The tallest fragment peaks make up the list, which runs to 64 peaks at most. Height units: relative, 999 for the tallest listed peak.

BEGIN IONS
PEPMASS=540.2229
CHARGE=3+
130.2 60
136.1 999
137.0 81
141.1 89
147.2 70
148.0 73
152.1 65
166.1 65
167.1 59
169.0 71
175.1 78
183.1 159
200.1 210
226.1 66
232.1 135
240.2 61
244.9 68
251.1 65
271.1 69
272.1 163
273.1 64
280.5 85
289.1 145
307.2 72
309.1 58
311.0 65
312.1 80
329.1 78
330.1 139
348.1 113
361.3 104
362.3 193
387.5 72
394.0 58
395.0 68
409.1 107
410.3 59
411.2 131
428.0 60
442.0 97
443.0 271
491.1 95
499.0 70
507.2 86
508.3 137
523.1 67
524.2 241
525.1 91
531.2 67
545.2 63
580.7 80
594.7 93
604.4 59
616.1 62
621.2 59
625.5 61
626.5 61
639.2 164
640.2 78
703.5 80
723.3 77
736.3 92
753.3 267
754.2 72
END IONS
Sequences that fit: {"AQAPAS[Phospho]PYNDYEGR": "98%"}
PTMs: phosphorylation on S6; Elemental formula: C66H96N19O27P; Theoretical neutral mass: 1617.6461 Da; Error: +0.5 ppm; Explained intensity: 43%; From protein: Retinoic acid-induced protein 3 (Gprc5a, Q8BHL4); Residues: 339-352; Species: Mus musculus; Neutral mass: 1617.647 Da
Assignments:
175.1 → y_1
232.1 → y_2
361.3 → y_3
524.2 → y_4
639.2 → y_5
753.3 → y_6
200.1 → b_2
271.1 → b_3
183.1 → b_2-NH3
442.0 → b_9-H3PO4^2+
580.7 → b_11-H3PO4^2+
411.2 → a_5
507.2 → y_8^2+ or y_4-NH3
136.1 → imm Y
525.1 → y_4 M+1
640.2 → y_5 M+1
754.2 → y_6 M+1

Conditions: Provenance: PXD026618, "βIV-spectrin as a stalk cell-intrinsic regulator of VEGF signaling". The sample material stems from Mus musculus. Sample conditions: material: endothelial cells; extract: phosphopeptide enrichment, TiO2. Instrument = Orbitrap Fusion Lumos. Low-resolution MS/MS; allow 0.5 m/z on fragment masses.